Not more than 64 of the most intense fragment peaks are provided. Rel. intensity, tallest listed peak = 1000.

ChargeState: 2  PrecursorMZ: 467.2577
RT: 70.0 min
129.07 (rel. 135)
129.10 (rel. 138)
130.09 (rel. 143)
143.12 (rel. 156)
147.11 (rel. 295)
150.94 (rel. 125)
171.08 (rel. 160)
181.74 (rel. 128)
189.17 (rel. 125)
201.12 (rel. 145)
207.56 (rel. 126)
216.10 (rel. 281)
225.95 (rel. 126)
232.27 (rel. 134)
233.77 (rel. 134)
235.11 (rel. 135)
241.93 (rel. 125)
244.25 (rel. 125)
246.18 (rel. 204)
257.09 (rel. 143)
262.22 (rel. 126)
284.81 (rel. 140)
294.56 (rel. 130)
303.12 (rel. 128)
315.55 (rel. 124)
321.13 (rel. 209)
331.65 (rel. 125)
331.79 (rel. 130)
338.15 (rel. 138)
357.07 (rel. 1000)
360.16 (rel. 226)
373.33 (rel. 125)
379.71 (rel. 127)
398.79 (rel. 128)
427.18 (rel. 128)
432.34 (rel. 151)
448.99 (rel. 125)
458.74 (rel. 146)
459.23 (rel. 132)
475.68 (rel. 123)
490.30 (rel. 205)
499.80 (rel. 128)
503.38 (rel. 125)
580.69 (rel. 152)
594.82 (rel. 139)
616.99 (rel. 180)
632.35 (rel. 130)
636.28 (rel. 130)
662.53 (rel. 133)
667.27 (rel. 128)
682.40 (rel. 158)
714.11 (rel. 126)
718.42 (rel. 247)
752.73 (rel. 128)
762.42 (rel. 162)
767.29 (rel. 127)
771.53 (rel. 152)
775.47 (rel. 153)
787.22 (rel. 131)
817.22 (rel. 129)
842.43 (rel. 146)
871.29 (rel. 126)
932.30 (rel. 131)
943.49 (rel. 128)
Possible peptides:
  TNLDMLVK [confident]
Modifications: none; Formula: C40H72N10O13S; Calculated mass: 932.5001 Da; Mass error: +0.8 ppm; Bond coverage: 4 of 7; Observed mass: 932.501 Da; Order taken from the database: T1-N2, L3-D4, M5-L6
Labelled peaks: 147.11 -> y(1) +K, 246.18 -> y(2) +V, 490.30 -> y(4) +ML, 718.42 -> y(6) +LD, 216.10 -> b(2) +TN, 129.10 -> y(1)-H2O, 130.09 -> y(1)-NH3, 427.18 -> b(4)-NH3, 458.74 -> precursor-NH3++

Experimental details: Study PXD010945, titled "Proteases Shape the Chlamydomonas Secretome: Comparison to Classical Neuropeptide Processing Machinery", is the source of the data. Taxon: Chlamydomonas reinhardtii. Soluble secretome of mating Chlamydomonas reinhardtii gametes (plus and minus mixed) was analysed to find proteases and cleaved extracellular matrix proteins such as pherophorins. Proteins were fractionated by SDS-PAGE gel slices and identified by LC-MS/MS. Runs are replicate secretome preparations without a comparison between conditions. The peptides come from proteins digested with trypsin. Acquisition was done on Orbitrap Fusion.